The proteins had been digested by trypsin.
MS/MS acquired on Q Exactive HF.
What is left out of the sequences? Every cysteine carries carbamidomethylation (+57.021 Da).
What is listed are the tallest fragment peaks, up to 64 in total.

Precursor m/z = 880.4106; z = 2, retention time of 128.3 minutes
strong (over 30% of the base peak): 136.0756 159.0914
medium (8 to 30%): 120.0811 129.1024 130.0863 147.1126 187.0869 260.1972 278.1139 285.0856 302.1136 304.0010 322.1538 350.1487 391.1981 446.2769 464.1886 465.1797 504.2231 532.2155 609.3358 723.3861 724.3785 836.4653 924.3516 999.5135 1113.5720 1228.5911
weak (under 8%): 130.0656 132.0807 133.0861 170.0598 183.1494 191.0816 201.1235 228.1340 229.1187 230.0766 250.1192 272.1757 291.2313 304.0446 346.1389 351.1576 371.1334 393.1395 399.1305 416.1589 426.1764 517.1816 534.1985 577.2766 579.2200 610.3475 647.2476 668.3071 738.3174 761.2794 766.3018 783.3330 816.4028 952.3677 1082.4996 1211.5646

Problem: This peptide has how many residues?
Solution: Number of residues: 13.

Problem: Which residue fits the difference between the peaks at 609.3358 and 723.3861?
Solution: The gap amounts to 114.0503; the matching residue is asparagine (N) at residue mass 114.0429.

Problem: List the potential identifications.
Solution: (-17.03)-QAYWDNYINYWLK
Confidence: 0.99

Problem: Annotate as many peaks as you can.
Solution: 129.1024 is y1-18, 130.0863 is y1-17, 136.0756 is imm. Y, 147.1126 is y1, 159.0914 is imm. W, 228.1340 is IN internal, 230.0766 is DN internal, 250.1192 is NY-28 internal, 260.1972 is y2, 278.1139 is NY internal, 302.1136 is WD internal, 322.1538 is YW-28 internal, 346.1389 is b3, 350.1487 is YW internal, 391.1981 is NYI internal, 393.1395 is DNY internal, 416.1589 is WDN internal, 446.2769 is y3, 464.1886 is NYW internal, 465.1797 is YWD internal, 504.2231 is a4, 532.2155 is b4, 577.2766 is INYW internal, 579.2200 is YWDN internal, 609.3358 is y4, 647.2476 is b5, 723.3861 is y5, 761.2794 is b6, 836.4653 is y6, 924.3516 is b7, 999.5135 is y7, 1113.5720 is y8, 1211.5646 is y9-17, 1228.5911 is y9

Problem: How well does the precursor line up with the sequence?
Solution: That is an error of +1.4 ppm, since the calculated m/z is 880.4094.

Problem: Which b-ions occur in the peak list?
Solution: b3, b4, b5, b6 and b7.

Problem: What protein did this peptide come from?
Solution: Methyltransferase domain protein (HCBAA847_0760, A0AAI8MLX9), residues 7 to 19.

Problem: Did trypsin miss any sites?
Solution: Zero missed sites.